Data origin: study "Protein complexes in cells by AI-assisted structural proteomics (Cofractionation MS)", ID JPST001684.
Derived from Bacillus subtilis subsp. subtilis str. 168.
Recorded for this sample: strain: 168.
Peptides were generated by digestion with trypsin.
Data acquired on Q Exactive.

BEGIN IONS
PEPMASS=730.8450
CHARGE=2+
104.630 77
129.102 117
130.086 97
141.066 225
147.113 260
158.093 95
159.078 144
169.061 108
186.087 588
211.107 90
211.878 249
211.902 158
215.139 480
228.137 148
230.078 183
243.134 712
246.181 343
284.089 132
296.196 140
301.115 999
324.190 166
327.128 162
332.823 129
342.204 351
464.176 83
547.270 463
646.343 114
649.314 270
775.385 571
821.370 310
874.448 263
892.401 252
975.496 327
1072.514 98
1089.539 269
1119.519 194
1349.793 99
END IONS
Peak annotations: y1-H2O = 129.102, y1-NH3 = 130.086, y1 = 147.113, a2 = 158.093, b2-NH3 = 169.061, b2 = 186.087, ND internal = 230.078, y2 = 246.181, b3-NH3 = 284.089, b3 = 301.115, y5 = 547.270, y6 = 646.343, y7 = 775.385, y8 = 874.448, y9 = 975.496, y10-NH3 = 1072.514, y10 = 1089.539
Proposed sequence: ANDANTVEVADDVK - very high, 99%
Calculated monoisotopic mass: 1459.6791 Da
Mass error: -2.5 ppm
Share of listed intensity explained: 53%
Cleavages seen: 10 of 13
From protein: Swarming motility protein SwrC (swrC, O31501)
Location: 321-334
Observed mass: 1459.675 Da
Residues the ladder does not order: A1-N2, A10-D12